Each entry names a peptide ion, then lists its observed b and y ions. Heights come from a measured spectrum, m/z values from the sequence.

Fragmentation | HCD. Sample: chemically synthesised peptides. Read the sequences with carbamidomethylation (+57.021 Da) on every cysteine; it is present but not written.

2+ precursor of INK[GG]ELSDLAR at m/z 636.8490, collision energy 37
Mz=803.426 | I=999 | assignment=y7
Mz=674.383 | I=949 | assignment=y6
Mz=561.299 | I=609 | assignment=y5
Mz=359.240 | I=480 | assignment=y3
Mz=1045.564 | I=350 | assignment=y8
Mz=175.119 | I=240 | assignment=y1
Mz=474.267 | I=140 | assignment=y4
Mz=523.285 | I=140 | assignment=y8++
Mz=1159.607 | I=140 | assignment=y9
Mz=470.272 | I=120 | assignment=b3
Mz=246.156 | I=100 | assignment=y2
Mz=228.134 | I=80 | assignment=b2
Mz=580.307 | I=50 | assignment=y9++
Mz=599.315 | I=40 | assignment=b4
Mz=514.275 | I=20 | assignment=b8++
Mz=1027.542 | I=20 | assignment=b8

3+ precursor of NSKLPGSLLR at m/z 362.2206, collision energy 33
Mz=642.393 | I=999 | assignment=y6
Mz=288.203 | I=959 | assignment=y2
Mz=175.119 | I=829 | assignment=y1
Mz=545.341 | I=829 | assignment=y5
Mz=401.287 | I=519 | assignment=y3
Mz=488.319 | I=509 | assignment=y4
Mz=443.261 | I=270 | assignment=b4
Mz=755.477 | I=240 | assignment=y7
Mz=321.700 | I=130 | assignment=y6++
Mz=202.082 | I=80 | assignment=b2
Mz=330.177 | I=70 | assignment=b3

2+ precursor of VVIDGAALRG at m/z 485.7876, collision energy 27
Mz=772.431 | I=999 | assignment=y8
Mz=199.144 | I=649 | assignment=b2
Mz=659.347 | I=529 | assignment=y7
Mz=544.320 | I=350 | assignment=y6
Mz=386.719 | I=130 | assignment=y8++
Mz=416.262 | I=80 | assignment=y4
Mz=312.228 | I=60 | assignment=b3
Mz=871.500 | I=60 | assignment=y9
Mz=427.255 | I=40 | assignment=b4
Mz=487.299 | I=40 | assignment=y5
Mz=345.224 | I=30 | assignment=y3
Mz=436.253 | I=30 | assignment=y9++
Mz=232.140 | I=20 | assignment=y2

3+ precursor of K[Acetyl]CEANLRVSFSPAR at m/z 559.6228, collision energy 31
Mz=753.878 | I=999 | assignment=y13++
Mz=673.862 | I=919 | assignment=y12++
Mz=609.341 | I=290 | assignment=y11++
Mz=331.143 | I=90 | assignment=b2
Mz=175.119 | I=80 | assignment=y1
Mz=573.823 | I=80 | assignment=y10++
Mz=516.801 | I=50 | assignment=y9++
Mz=550.779 | I=50 | assignment=b9++
Mz=577.309 | I=50 | assignment=y5
Mz=763.410 | I=50 | assignment=y7
Mz=457.729 | I=40 | assignment=b7++
Mz=460.186 | I=40 | assignment=b3
Mz=664.341 | I=40 | assignment=y6
Mz=343.209 | I=20 | assignment=y3
Mz=430.241 | I=20 | assignment=y4
Mz=246.156 | I=10 | assignment=y2
Mz=460.259 | I=10 | assignment=y8++